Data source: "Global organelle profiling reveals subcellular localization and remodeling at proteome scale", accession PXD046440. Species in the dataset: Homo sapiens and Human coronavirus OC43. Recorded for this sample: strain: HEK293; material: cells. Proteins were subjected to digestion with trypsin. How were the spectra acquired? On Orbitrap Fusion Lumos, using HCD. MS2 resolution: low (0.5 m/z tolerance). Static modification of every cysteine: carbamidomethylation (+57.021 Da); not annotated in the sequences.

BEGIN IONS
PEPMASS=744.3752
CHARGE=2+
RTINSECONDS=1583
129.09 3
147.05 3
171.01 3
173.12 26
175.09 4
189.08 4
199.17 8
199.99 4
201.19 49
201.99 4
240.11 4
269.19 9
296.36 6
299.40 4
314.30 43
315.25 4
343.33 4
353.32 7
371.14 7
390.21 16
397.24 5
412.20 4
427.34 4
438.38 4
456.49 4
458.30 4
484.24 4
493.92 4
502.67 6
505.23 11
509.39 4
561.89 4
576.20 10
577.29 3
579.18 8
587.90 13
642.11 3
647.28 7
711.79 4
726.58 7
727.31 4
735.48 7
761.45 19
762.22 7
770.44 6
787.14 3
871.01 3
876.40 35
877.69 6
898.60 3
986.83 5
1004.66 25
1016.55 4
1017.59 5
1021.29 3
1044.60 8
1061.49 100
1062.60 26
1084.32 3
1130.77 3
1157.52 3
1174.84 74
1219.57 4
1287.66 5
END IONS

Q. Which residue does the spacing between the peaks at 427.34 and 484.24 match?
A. They sit 56.90 apart, and that matches glycine (G) (residue mass 57.02).

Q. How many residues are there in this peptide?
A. Its length is 14 residues.

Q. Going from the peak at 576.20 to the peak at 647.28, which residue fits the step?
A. Between the peaks lies a gap of 71.08, matching alanine (A), for which the residue mass is 71.04.

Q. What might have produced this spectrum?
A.
#1 SLILGQDNAADQSR: 0.99

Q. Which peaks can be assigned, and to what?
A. {"173.12": "a2", "175.09": "y1", "201.19": "b2", "296.36": "b3-H2O", "314.30": "b3", "390.21": "y3", "427.34": "b4", "456.49": "a5", "484.24": "b5", "505.23": "y4", "576.20": "y5", "577.29": "y5 iso1", "587.90": "y11^2", "647.28": "y6", "727.31": "b7", "735.48": "p-H2O^2", "761.45": "y7", "876.40": "y8", "1004.66": "y9", "1044.60": "y10-NH3", "1061.49": "y10", "1062.60": "y10 iso1", "1157.52": "y11-NH3", "1174.84": "y11", "1287.66": "y12"}

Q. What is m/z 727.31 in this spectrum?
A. That's b7 at m/z 727.31, in other words the first 7 residues (SLILGQD), charge 1+.

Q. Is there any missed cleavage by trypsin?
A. Zero missed sites.

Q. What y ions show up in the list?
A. y1, y3, y4, y5, y6, y7, y8, y9, y10, y11 and y12.